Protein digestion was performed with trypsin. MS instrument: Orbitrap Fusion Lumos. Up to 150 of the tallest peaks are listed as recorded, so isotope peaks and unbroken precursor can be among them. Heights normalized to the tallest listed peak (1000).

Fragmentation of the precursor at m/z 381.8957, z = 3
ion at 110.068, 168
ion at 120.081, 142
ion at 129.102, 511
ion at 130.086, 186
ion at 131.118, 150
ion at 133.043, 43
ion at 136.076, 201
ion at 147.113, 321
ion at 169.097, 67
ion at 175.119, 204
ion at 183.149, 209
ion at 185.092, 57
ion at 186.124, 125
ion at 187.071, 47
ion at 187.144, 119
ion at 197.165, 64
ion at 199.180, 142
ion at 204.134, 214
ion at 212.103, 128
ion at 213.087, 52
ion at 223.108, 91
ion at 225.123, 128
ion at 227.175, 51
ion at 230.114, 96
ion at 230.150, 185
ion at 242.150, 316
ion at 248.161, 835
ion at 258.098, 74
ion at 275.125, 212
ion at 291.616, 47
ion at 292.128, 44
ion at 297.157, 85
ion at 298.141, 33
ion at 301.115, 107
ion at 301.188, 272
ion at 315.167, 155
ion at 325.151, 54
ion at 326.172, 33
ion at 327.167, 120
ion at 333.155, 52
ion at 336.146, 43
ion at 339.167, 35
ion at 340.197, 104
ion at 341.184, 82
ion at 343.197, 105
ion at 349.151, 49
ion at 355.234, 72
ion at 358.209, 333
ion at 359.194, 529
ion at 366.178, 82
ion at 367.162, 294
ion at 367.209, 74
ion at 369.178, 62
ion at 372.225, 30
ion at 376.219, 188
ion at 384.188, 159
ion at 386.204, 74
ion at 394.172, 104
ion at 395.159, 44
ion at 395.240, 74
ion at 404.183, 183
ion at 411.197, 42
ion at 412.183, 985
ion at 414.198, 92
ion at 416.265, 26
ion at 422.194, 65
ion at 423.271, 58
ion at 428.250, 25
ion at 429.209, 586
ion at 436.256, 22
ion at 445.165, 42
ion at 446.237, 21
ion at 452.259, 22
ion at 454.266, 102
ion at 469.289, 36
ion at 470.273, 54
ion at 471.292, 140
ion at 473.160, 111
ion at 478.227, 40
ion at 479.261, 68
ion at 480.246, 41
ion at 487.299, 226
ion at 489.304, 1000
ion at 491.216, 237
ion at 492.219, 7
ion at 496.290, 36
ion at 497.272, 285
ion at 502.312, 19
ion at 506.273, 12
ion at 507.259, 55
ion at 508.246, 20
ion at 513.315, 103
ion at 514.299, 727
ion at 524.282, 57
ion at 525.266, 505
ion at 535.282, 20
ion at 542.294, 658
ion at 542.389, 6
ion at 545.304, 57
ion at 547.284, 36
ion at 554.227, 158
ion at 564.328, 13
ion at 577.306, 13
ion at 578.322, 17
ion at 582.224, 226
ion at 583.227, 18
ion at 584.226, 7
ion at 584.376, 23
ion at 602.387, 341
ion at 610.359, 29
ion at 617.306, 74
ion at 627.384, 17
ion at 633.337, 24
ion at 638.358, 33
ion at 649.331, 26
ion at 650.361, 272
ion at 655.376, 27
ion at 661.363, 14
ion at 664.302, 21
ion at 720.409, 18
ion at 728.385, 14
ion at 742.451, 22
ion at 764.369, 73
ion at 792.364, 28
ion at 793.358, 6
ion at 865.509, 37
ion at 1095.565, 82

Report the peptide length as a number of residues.
Residues: 10.

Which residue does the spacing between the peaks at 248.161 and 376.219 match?
The peaks are 128.058 apart, matching glutamine (Q) with residue mass 128.059.

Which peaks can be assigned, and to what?
y4 = 489.304; b4-NH3 = 412.183; y2 = 248.161; a5 = 514.299; b5 = 542.294; b4 = 429.209; y3-NH3 = 359.194; y1-H2O = 129.102; b5-NH3 = 525.266; y5 = 602.387; y3-H2O = 358.209; y1 = 147.113; int LQ = 242.150; y3 = 376.219; y1-NH3 = 130.086; y2-H2O = 230.150; b3 = 315.167; int IL-CO = 199.180; y4-H2O = 471.292; int QT-H2O = 212.103; b2 = 186.124; int GEN = 301.115; int LQT = 343.197; int QT = 230.114; int GENI = 414.198; b3-H2O = 297.157; int LLQ = 355.234; b2-NH3 = 169.097; b5-H2O = 524.282; int IL = 227.175; int GE = 187.071; b4-H2O = 411.197; b6-NH3 = 638.358; b3-NH3 = 298.141; b6 = 655.376; y5-H2O = 584.376; a6 = 627.384

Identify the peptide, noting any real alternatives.
KGENILLQTK
Confidence: 99%

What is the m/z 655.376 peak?
Ion: b6. m/z: 655.376. Corresponds to the first 6 residues (KGENIL), charge 1+.